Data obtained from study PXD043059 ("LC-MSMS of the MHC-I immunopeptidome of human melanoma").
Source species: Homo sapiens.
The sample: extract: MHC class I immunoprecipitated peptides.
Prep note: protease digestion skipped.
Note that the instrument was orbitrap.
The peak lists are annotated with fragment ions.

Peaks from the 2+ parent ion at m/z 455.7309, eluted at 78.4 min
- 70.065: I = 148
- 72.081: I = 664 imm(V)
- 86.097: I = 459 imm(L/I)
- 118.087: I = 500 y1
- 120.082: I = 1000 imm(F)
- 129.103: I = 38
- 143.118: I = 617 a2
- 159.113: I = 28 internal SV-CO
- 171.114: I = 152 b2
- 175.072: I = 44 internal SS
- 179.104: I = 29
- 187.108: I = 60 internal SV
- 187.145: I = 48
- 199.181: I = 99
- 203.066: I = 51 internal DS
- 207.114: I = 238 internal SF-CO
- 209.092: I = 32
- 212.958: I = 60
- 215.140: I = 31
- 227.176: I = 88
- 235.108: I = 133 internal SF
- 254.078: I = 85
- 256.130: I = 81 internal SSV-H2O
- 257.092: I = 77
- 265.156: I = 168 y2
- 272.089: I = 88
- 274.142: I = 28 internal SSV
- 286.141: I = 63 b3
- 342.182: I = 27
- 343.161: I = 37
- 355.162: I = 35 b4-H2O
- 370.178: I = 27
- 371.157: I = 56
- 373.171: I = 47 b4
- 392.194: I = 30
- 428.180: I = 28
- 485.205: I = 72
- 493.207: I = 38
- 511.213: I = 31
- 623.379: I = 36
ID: GLDSSVSFV
Certainty: very high
Next best: nothing close
Mods: none | Calculated mass: 909.4444 Da | Error: +3.2 ppm | Backbone bonds with an ion: 5 of 8 | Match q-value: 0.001 | Protein's organism: Homo sapiens | Order not fixed by the main ion series: G1-L2, S5-S7